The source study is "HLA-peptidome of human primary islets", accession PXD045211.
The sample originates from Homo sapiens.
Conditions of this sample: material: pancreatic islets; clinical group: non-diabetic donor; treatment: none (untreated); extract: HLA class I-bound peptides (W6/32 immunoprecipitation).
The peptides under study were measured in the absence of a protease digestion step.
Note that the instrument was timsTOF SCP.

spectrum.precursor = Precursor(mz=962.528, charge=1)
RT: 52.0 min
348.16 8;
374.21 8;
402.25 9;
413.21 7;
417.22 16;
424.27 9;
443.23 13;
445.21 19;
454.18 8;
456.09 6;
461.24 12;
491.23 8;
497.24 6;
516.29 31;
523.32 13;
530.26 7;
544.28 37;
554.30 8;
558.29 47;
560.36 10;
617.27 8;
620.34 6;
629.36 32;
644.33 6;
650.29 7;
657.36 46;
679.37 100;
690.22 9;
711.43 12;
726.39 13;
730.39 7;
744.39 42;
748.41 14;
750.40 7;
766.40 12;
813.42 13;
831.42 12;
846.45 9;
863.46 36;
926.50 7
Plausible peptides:
* VPSPYLSSL 0.99
Mods: none
Chemical formula: C45H71N9O14
Share of listed intensity explained: 69%
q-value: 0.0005
Source protein: INO80 complex subunit E (INO80E, Q8NBZ0)
Position in protein: 125-133
Neutral mass: 961.521 Da
Order taken from the database: P4-Y5
Annotation:
348.16,internal-SPY
374.21,internal-PYL
445.21,internal-PSPY
461.24,internal-SPYL
516.29,a5
544.28,b5
558.29,internal-PSPYL
629.36,a6
657.36,b6
679.37,y6
726.39,b7-H2O
744.39,b7
766.40,y7
813.42,b8-H2O
831.42,b8
863.46,y8